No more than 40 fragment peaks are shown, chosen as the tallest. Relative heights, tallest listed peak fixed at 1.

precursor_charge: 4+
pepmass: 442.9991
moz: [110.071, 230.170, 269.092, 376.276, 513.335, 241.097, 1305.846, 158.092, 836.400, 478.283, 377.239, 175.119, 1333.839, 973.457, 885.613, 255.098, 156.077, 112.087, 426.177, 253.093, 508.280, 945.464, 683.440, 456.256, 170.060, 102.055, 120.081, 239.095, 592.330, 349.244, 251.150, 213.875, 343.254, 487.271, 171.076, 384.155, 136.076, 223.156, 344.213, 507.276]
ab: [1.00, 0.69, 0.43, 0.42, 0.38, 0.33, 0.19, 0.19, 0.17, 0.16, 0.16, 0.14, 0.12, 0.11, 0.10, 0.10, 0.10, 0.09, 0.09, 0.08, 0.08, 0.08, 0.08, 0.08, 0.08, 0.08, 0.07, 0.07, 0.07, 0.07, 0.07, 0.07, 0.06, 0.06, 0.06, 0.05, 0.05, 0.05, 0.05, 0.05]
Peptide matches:
* (tmt)-FTNEDHLAVHK(tmt): confident, 99%
Modifications: a TMT 6/10/11-plex tag on the N-terminus and a TMT 6/10/11-plex tag on K11; Formula: C74[13C]8H127N19[15N]2O22; Precursor mass error: -0.0 ppm; Explained intensity: 59%; Bond coverage: 8 of 10; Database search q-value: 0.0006; Observed mass: 1767.967 Da; Order taken from the database: E4-D5, A8-V9
Explained peaks: imm. E = 102.06; imm. H = 110.07; imm. F = 120.08; int(HL-CO) = 223.16; whole tag = 230.17; int(HL) = 251.15; int(DH) = 253.09; a1 = 349.24; y1 = 376.28; b1 = 377.24; b2 = 478.28; y2 = 513.34; b3 = 592.33; y4 = 683.44; b5 = 836.40; a6 = 945.46; b6 = 973.46

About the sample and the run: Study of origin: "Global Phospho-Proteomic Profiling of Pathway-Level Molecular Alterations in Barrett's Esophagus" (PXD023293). Origin (species): Homo sapiens. Recorded for this sample: material: esophageal biopsy; multiplexed: Barrett's esophagus, paired adjacent normal and non-Barrett's control biopsies. The protein sample was treated with trypsin for digestion. Tandem mass spectra were obtained on Q Exactive HF-X. Multiply charged fragments may be listed at their singly charged m/z, since the data were charge-deconvoluted.